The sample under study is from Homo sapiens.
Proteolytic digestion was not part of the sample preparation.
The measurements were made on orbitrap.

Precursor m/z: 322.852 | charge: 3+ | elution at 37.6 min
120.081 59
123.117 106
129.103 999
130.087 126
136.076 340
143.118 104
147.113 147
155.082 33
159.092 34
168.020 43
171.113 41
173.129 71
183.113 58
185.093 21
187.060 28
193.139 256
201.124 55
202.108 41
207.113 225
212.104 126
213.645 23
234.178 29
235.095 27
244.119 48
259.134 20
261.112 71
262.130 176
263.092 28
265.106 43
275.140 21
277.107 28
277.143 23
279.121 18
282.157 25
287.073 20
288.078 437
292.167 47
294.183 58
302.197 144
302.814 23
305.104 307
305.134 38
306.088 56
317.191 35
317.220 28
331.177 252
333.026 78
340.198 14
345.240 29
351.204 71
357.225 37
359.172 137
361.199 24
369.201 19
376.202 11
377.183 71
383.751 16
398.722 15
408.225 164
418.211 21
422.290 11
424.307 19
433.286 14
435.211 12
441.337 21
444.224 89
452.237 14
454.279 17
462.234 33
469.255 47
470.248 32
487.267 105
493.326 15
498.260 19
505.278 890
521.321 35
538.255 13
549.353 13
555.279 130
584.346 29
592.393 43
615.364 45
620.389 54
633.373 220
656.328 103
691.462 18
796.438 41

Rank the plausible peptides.
* VAYKPGGFK [0.99]

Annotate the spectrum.
129.103  y1-18
505.278  y5
136.076  imm. Y
633.373  y6
408.225  y4
147.113  y1
359.172  internal PGGF
130.087  y1-17
212.104  internal PGG
143.118  a2
351.204  y3
120.081  imm. F
294.183  y2
171.113  b2
796.438  y7
317.191  y6^2+
398.722  y7^2+
340.198  internal KPGG

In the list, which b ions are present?
b2.

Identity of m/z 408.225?
Assignment for m/z 408.225: y4, i.e. the last 4 residues (GGFK), charge 1+.

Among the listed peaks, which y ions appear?
y1, y2, y3, y4, y5, y6 and y7.